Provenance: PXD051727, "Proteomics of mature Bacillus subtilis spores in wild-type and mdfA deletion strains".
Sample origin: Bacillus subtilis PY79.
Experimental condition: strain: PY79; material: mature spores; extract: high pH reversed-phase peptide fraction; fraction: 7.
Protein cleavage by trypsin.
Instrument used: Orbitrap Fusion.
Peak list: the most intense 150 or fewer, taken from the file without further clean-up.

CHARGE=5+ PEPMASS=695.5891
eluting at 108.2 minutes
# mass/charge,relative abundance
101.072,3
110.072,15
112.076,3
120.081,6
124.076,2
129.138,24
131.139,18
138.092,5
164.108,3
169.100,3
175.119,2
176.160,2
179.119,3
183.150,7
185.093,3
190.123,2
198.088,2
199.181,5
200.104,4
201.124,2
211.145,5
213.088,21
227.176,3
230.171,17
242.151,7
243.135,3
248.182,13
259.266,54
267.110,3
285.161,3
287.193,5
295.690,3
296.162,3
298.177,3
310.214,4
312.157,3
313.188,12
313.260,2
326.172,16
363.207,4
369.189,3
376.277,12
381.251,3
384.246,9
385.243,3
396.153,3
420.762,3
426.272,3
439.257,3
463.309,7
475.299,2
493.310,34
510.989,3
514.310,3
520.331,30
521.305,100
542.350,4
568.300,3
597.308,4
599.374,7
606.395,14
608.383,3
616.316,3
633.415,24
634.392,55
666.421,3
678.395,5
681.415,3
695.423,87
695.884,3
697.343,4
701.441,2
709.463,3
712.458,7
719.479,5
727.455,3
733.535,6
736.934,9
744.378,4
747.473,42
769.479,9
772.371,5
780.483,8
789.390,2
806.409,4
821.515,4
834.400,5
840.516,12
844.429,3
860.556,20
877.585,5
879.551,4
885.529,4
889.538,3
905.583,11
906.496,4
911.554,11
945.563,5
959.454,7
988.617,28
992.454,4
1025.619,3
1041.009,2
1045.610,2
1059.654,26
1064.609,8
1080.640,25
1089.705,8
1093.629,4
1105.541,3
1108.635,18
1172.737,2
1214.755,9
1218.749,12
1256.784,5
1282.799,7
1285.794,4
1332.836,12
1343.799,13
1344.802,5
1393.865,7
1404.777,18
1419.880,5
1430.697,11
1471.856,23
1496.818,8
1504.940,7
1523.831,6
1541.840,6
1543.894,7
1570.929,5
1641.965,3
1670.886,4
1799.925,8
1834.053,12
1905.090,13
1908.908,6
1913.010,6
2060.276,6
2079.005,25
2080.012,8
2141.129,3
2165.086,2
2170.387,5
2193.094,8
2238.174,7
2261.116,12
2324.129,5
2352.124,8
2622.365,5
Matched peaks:
101.072	Imm-Q
110.072	Imm-H
120.081	Imm-F
129.138	reporter
131.139	reporter
230.171	intact tag
287.193	b1
312.157	int(PDV)
313.188	int(LQA)
326.172	int(LPD)
376.277	y1
384.246	b2
396.153	int(EEH)
426.272	int(LLQA)
439.257	int(LPDI)
463.309	y2
493.310	a3
520.331	y3
521.305	b3
568.300	int(PDIIE)
606.395	a4
633.415	y4
634.392	b4
697.343	int(PDIIEE)
719.479	a5
747.473	b5
780.483	y5
860.556	b6
879.551	y6
988.617	b7
1059.654	b8
1093.629	y8-CH4SO
1172.737	b9
1404.777	y11-CH4SO
1541.840	y12-CH4SO
1670.886	y13-CH4SO
1799.925	y14-CH4SO
1913.010	y15-CH4SO
2141.129	y17-CH4SO
2238.174	y18-CH4SO
Hits:
1. (+229.16)-GPHILLQALPDIIEEHPDVMM(+15.99)VFIGSK(+229.16) (confidence 50%)
2. (+229.16)-GPHILLQALPDIIEEHPDVM(+15.99)MVFIGSK(+229.16) (confidence 35%)
From protein: Spore coat protein SA (cotSA, P46915); Protein positions: 205-231; Species: Bacillus subtilis; Measured neutral mass: 3472.909 Da